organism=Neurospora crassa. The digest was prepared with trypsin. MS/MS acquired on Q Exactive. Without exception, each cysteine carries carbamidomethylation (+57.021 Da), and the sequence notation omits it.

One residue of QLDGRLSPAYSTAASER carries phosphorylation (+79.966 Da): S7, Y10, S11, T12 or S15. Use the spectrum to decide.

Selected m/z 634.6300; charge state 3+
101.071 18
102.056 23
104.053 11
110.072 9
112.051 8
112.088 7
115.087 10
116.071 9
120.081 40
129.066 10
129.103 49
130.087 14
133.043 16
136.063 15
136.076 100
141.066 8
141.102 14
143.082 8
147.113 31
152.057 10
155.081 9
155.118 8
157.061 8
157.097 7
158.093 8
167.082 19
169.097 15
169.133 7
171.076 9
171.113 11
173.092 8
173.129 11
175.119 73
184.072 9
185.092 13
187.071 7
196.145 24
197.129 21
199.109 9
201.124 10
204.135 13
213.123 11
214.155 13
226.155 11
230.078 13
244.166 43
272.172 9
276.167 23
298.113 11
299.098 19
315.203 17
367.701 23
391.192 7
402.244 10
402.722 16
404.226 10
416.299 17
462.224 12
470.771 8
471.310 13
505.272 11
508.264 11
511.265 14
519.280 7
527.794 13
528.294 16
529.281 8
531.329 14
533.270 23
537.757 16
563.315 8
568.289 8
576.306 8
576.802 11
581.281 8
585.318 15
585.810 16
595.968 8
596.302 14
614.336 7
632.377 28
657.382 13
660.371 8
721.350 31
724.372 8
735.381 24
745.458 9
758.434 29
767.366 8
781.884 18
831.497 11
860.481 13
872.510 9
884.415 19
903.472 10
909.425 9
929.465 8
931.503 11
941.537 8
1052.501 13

Position of the modification: S7. Written out: QLDGRLS[+79.9663]PAYSTAASER. Localization to S7 is in line with y8 at 884.415 and y10 at 1052.501; localization to Y10 is not. S7, not S11, is consistent with y7 at 721.350, y8 at 884.415 and y10 at 1052.501. S7 fits y7 at 721.350, y8 at 884.415 and y10 at 1052.501; the alternative, T12, fails to.

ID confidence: high
Explained peaks:
- y1, 175.119
- y3, 391.192
- y4, 462.224
- y5, 533.270
- y7, 721.350
- y8, 884.415
- y10, 1052.501
- y1-NH3, 158.093
- y14-H3PO4++, 724.372
- y15-H3PO4++, 781.884
- b11-H3PO4++, 585.810
- a1, 101.071
- a2, 214.155
- E immonium, 102.056
- R-NH3 immonium, 112.088
- Y immonium, 136.076